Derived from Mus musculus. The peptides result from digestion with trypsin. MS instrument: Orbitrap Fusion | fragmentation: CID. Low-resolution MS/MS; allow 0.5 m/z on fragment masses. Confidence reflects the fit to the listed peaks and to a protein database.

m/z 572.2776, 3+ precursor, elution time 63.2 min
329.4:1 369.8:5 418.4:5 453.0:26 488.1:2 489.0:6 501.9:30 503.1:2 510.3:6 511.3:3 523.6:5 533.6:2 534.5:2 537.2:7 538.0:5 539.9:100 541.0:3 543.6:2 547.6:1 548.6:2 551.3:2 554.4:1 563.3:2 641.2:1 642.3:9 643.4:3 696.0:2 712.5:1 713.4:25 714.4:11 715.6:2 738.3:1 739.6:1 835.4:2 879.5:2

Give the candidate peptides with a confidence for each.
[+229.1629]-VPSEAPS[+79.9663]PMPTHR
Match confidence: 99%
Lower-ranked matches: nothing close

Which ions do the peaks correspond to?
539.9	precursor-H3PO4+++
501.9	y8++
453.0	y7++ or y8-H3PO4++
713.4	b5+
714.4	b5+ iso1
642.3	b4+
537.2	y9++
510.3	y4+
369.8	y6++
643.4	b4+ iso1
879.5	b7-H3PO4+

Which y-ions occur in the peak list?
y4, y6, y8 and y9.

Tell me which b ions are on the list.
b4 and b5.

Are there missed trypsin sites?
Zero missed sites.

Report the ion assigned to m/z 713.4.
The ion observed at m/z 713.4 is b5+. It represents the first 5 residues (VPSEA), charge 1+.